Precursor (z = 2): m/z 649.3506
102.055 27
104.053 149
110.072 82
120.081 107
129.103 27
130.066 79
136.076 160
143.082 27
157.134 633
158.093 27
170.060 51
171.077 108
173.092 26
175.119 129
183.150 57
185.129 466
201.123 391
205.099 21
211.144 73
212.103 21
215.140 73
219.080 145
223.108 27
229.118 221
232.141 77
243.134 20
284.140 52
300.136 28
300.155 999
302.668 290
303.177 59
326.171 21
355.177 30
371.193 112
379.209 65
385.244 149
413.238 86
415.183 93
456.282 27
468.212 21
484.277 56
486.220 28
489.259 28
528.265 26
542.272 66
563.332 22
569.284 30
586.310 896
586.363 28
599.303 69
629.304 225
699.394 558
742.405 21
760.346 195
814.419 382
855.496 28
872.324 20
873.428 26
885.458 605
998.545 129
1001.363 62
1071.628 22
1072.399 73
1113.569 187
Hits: {"ALDIADIPWAGR": "99%"}
Calculated mass: 1296.6826 Da
Precursor mass error: +3.1 ppm
Order taken from the database: A1-L2
Ions assigned: 300.155: b3, 586.310: y5, 157.134: a2, 885.458: y8, 699.394: y6, 185.129: b2, 201.123: int. LD-CO, 814.419: y7, 229.118: int. LD, 1113.569: y10, 385.244: a4, 998.545: y9, 175.119: y1, 415.183: int. DIAD, 413.238: b4, 232.141: y2, 211.144: int. IP, 599.303: b6, 303.177: y3, 183.150: int. IP-CO, 484.277: b5, 284.140: int. PW, 355.177: int. PWA, 569.284: y5-NH3, 489.259: y4, 456.282: a5, 158.093: y1-NH3, 326.171: int. DIP

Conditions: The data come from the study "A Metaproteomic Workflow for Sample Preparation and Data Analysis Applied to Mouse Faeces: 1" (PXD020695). Digestion was done with trypsin. The peptide ions were fragmented by HCD; the mass spectrometer was Q Exactive HF.